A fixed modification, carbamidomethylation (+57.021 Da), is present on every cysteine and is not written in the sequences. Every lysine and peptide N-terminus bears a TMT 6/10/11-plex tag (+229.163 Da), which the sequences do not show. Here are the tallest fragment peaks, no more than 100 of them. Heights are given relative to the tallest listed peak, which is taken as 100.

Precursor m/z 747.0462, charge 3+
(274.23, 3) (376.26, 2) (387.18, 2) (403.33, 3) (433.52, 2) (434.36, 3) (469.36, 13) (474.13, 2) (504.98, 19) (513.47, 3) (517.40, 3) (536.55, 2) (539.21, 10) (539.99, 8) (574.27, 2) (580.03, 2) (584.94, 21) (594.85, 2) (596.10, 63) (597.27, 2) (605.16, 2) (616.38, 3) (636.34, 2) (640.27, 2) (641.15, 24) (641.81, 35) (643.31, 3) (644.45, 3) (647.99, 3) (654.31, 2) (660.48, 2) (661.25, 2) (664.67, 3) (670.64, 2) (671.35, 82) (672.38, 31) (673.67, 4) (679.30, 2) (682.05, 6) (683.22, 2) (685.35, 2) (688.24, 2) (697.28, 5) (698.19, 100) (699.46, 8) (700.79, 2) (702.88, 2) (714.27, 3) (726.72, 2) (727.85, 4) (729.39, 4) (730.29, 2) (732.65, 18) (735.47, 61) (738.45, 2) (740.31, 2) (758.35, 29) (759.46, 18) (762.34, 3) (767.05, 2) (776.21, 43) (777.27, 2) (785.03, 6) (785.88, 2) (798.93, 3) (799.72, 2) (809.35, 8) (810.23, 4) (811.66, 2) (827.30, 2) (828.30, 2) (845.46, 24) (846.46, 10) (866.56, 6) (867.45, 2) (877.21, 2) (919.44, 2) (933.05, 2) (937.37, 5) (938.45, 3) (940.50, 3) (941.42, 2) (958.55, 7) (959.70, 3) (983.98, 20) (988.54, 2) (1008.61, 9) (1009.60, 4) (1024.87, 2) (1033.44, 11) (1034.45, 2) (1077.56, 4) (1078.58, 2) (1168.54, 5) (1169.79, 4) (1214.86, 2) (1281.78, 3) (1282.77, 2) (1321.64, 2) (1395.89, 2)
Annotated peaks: 274.23 y2 | 403.33 y3 | 469.36 b7++ | 504.98 b8++ | 517.40 y4 | 584.94 b9++ | 616.38 y11++ | 641.81 b10++ | 671.35 y6 | 672.38 y6 13C | 698.19 b11++ | 732.65 b12-H2O++ | 735.47 b5 | 758.35 y7 | 759.46 y7 13C | 776.21 b13-H2O++ | 785.03 b13++ | 845.46 y8 | 846.46 y8 13C | 958.55 y9 | 959.70 y9 13C | 1008.61 b8 | 1009.60 b8 13C | 1033.44 b18++ | 1168.54 b9 | 1281.78 b10 | 1282.77 b10 13C
Top hit: MFAGVMAACLLSSPGNEVR [99%]
PTMs: only the fixed ones
Chemical formula: C93[13C]4H160N25[15N]O28S3
Bond coverage: 12 of 18
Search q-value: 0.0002
From protein: Membrane carrier 4 (PAPYR_9238, M4QWA2)
Taxon: Paratrimastix pyriformis

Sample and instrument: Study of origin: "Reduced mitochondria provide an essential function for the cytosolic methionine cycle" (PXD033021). Source organism: Paratrimastix pyriformis. enzyme=trypsin. The instrument in this experiment was Orbitrap Fusion; ions were fragmented by CID. The fragment scans are low resolution (about ±0.5 m/z).